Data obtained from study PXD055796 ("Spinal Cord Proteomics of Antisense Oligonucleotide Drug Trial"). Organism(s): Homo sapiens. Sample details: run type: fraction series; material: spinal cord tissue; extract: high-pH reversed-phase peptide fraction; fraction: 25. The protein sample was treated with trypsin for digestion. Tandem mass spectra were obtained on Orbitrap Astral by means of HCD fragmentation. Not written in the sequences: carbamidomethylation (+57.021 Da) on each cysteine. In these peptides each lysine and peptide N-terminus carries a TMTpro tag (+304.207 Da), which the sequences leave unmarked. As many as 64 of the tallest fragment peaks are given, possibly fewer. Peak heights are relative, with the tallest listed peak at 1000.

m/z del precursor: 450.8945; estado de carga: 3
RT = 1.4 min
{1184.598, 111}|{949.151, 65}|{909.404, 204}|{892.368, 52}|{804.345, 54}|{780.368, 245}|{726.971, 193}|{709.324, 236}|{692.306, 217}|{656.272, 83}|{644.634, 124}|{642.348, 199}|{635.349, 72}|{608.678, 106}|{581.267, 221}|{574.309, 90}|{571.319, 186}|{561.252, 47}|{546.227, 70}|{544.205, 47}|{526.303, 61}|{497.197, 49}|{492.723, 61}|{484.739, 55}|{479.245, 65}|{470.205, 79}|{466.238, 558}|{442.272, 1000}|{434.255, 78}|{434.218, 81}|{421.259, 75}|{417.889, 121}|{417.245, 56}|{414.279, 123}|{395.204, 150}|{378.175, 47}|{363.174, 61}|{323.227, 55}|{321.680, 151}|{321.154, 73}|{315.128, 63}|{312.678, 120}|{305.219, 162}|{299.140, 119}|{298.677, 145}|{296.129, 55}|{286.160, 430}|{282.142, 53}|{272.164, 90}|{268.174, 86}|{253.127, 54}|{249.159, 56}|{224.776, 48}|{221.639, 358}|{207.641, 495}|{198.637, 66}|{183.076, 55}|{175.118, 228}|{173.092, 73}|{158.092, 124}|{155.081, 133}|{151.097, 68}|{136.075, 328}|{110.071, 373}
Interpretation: HEAQDAGYR
How sure: secure
Competing matches: none found
Modifications: only the fixed ones; Calculated mass: 1349.6649 Da; Error: -2.4 ppm; Intensity explained: 61%; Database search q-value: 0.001; Stretches of unproven order: G7-Y8
Assignments:
110.071: imm(H)
136.075: imm(Y)
158.092: y1-NH3
175.118: y1
221.639: b1(2+)
286.160: b2(2+)
312.678: b3-H2O(2+)
315.128: int AQD
321.154: y2-NH3
321.680: b3(2+)
378.175: y3-NH3
395.204: y3
414.279: a1
434.218: b5-H2O(2+)
442.272: b1
466.238: y4
571.319: b2
581.267: y5
642.348: b3
692.306: y6-NH3
709.324: y6
780.368: y7
892.368: y8-NH3
909.404: y8